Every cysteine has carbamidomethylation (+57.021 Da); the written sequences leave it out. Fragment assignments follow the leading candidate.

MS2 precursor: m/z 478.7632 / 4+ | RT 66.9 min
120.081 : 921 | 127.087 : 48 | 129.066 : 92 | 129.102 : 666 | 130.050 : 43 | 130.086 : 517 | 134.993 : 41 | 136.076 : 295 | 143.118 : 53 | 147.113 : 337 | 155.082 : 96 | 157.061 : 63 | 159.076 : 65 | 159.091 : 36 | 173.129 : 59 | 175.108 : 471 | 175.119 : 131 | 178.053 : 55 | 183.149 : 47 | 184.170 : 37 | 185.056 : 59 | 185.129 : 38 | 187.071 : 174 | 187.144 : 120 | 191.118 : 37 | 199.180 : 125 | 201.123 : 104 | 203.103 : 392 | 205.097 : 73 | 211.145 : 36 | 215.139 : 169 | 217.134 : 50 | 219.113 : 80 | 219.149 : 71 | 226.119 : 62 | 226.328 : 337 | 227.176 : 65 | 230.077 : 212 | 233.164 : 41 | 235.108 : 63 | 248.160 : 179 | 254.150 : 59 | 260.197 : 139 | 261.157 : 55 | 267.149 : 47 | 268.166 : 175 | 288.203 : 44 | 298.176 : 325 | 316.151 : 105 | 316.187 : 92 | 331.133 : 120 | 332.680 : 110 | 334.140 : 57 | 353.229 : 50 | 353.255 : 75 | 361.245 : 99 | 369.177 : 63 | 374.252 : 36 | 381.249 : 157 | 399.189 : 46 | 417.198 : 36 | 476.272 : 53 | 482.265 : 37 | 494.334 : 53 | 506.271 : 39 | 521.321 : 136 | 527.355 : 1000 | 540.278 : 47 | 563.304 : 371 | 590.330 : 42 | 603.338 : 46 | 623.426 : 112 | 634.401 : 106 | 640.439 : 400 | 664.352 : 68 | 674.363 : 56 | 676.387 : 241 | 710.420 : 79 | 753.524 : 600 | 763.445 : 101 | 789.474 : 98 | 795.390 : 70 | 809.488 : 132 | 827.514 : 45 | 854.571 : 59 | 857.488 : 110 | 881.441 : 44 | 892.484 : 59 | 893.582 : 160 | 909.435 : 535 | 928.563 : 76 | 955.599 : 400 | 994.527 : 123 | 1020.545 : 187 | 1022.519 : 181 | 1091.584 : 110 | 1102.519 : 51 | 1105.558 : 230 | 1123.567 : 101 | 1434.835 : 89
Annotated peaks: 147.113 y1 +K | 248.160 y2 +T | 361.245 y3 +L | 476.272 y4 +D | 563.304 y5 +S | 676.387 y6 +L | 789.474 y7 +L | 664.352 b7 | 332.680 b7++ | 795.390 b8 +M | 909.435 b9 +N | 1022.519 b10 +I | 1123.567 b11 +T | 129.102 y1-H2O | 130.086 y1-NH3 | 226.119 b2-NH3 | 1105.558 b11-H2O | 881.441 a9 | 994.527 a10 | 316.151 int(LSD) | 417.198 int(SDLT)
Leading candidate: KNGGLGHMNITLLSDLTK (firm)
Formula: C82H142N24O26S | Theoretical neutral mass: 1911.0248 Da | Explained intensity: 28% | Cleavages seen: 11 of 17 | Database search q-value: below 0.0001 | Protein match: Thioredoxin-dependent peroxide reductase, mitochondrial (Prdx3, Q9Z0V6) | Position in protein: 150-167 | Observed mass: 1911.024 Da | Residues the ladder does not order: K1-H7

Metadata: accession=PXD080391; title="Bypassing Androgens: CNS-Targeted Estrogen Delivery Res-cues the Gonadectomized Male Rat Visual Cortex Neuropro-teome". The sample derives from Rattus norvegicus. Recorded for this sample: strain: Brown Norway; material: visual cortex; treatment: orchiectomy. The digestion used trypsin. Data acquired on Orbitrap Exploris 480.